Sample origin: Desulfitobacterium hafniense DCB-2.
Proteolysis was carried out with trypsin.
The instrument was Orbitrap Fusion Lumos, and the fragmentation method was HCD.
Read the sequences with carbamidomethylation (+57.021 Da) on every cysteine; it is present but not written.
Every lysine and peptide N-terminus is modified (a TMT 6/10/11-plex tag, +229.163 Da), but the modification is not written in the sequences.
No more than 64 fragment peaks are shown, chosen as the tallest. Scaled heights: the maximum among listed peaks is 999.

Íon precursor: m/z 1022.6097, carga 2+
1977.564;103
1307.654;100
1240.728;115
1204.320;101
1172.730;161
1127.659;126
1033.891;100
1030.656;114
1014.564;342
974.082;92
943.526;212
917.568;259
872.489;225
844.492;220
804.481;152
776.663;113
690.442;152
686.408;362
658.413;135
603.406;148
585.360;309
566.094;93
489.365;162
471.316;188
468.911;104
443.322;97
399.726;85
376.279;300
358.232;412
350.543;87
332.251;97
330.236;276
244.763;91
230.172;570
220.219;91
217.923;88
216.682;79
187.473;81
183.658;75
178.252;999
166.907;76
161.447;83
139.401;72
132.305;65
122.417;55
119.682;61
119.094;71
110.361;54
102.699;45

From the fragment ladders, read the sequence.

Since the precursor at m/z 1022.6097 has charge 2+, its neutral mass is 2043.205 Da.

Starting from water plus a proton (19.018), the y series reads from the C-terminus:
y1 376.279: +357.261 = K(+229.16)
y2 489.365: +113.086 = L/I
y3 603.406: +114.041 = N
y4 690.442: +87.036 = S
y5 804.481: +114.039 = N
y6 917.568: +113.087 = L/I
y7 1030.656: +113.088 = L/I
y9 1172.730: +142.074 = maybe A + A
Remaining mass between the last y ion and MH+: 871.48 = an unresolved gap

b ladder from the N-terminus, baseline proton = 1.007:
b1 358.232: +357.225 = Q with the terminal +229.16
b2 471.316: +113.084 = L/I
b3 585.360: +114.044 = N
b4 686.408: +101.048 = T
b5 872.489: +186.081 = W
b6 943.526: +71.037 = A
b7 1014.564: +71.038 = A
b8 1127.659: +113.095 = L/I
b9 1240.728: +113.069 = L/I

The matched peptide is QINTWAAILNSNIK, calculated mass 2043.188 Da. The ladders do not distinguish L from I.

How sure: 0.99
Fragment ions: {"intact tag": 230.172, "a1": 330.236, "b1": 358.232, "y1": 376.279, "a2": 443.322, "b2": 471.316, "y2": 489.365, "b3": 585.360, "y3": 603.406, "a4": 658.413, "b4": 686.408, "y4": 690.442, "y5": 804.481, "a5": 844.492, "b5": 872.489, "y6": 917.568, "b6": 943.526, "b7": 1014.564, "y7": 1030.656, "b8": 1127.659, "y9": 1172.730, "b9": 1240.728}